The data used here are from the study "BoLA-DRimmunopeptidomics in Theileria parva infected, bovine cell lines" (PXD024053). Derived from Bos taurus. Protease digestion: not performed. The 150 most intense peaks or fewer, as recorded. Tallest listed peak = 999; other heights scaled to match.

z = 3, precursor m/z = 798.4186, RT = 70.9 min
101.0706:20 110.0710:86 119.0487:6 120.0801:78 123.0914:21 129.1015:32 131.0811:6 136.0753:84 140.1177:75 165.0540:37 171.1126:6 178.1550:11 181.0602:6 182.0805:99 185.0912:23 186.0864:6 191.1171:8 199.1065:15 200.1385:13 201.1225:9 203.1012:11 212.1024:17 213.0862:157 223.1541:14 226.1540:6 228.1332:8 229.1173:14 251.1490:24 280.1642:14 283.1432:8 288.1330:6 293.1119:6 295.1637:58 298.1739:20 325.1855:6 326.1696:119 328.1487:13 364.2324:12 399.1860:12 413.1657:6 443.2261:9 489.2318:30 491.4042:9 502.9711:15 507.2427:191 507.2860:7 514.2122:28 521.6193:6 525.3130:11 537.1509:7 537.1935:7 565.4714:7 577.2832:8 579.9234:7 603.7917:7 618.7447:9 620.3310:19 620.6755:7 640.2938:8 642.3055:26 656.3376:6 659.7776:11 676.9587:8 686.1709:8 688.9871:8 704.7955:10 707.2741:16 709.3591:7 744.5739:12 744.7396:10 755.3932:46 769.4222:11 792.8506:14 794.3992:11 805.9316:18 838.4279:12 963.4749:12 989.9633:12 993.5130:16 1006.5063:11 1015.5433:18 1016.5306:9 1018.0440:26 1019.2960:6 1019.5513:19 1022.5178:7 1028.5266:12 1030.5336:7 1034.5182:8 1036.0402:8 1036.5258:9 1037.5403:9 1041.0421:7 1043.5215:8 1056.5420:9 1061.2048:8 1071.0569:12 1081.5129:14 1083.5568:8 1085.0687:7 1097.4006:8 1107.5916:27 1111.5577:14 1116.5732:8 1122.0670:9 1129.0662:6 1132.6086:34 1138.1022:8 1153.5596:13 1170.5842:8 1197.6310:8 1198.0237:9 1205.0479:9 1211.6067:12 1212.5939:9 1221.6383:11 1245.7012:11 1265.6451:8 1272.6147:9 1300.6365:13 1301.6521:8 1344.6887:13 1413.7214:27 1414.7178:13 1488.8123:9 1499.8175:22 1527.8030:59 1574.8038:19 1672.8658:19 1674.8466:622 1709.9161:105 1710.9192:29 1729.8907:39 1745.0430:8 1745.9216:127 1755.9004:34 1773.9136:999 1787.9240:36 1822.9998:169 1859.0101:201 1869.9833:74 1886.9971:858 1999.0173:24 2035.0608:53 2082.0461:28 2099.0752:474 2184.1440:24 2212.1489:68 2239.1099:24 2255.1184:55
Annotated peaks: 182.0805 y1+, 295.1637 y2+, 507.2427 y4+, 620.3310 y5+, 199.1065 b2+, 328.1487 b3+, 399.1860 b4+, 514.2122 b5+, 642.3055 b6+, 755.3932 b7+, 1015.5433 b9+, 1527.8030 b13+, 1674.8466 b14+, 1773.9136 b15+, 1886.9971 b16+, 2099.0752 b18+, 2212.1489 b19+, 489.2318 y4-H2O+, 1709.9161 b15-CH4SO+, 1755.9004 b15-H2O+, 1822.9998 b16-CH4SO+, 1869.9833 b16-NH3+, 2082.0461 b18-NH3+, 1041.0421 b18-H2O++, 171.1126 a2+, 1499.8175 a13+, 1745.9216 a15+, 1859.0101 a16+, 185.0912 internal-PD-CO, 200.1385 internal-NI-CO, 201.1225 internal-DL-CO, 213.0862 internal-PD, 228.1332 internal-NI, 229.1173 internal-DL, 326.1696 internal-IPD, 413.1657 internal-PEAD, 120.0801 immonium F, 136.0753 immonium Y, 1710.9192 b15-CH4SO+ M+1
Possible identities:
1) TPEADKIFLERNIM[Oxidation]VIPDLY, very high
Modifications: oxidation on M14; Calculated mass: 2392.2348 Da; Precursor error: -0.4 ppm; Matched intensity: 76%; Bonds covered: 13 of 19; Taxon: Bos taurus; Precursor neutral mass: 2392.234 Da; Order not shown by the fragments: T1-P2, F8-L9, E10-I13, P17-D18